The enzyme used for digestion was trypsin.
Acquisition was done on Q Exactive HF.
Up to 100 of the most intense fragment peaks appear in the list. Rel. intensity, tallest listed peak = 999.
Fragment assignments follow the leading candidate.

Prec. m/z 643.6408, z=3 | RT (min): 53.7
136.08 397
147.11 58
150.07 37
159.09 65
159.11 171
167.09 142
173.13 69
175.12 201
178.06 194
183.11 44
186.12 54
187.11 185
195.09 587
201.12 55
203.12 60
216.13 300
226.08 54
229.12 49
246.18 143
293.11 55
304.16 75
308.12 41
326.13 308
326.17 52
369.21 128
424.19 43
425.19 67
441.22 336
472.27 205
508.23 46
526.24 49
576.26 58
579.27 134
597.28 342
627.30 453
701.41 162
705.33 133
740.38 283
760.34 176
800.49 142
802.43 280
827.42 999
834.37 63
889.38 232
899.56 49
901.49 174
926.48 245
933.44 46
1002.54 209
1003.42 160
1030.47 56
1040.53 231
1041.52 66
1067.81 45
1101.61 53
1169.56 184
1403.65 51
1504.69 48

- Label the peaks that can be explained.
  136.08,immonium Y
159.09,immonium W
159.11,internal VS-CO
167.09,a2
173.13,internal VT-CO
175.12,y1
183.11,internal VT-H2O
187.11,internal VS
195.09,b2
201.12,internal VT
293.11,internal YE
304.16,y2
308.12,b3-H2O
326.13,b3
424.19,y3-NH3
425.19,b4
441.22,y3
508.23,b5-H2O
526.24,b5
579.27,b6-H2O
597.28,b6
627.30,y4
740.38,y5
760.34,b7
827.42,y6
889.38,b8
926.48,y7
1003.42,b9
1040.53,y8
1169.56,y9
1403.65,y11
1504.69,y12

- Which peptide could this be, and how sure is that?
  GHMVTAYENVSLWHER [near certain]
Likely interfering peptide: GKDWEITAEVVTKPEVK, charge 3, m/z 643.68; its peaks: y1 147.11, b2 186.12, y2 246.18, y4 472.27, y7 800.49, y8 899.56, b9 1030.47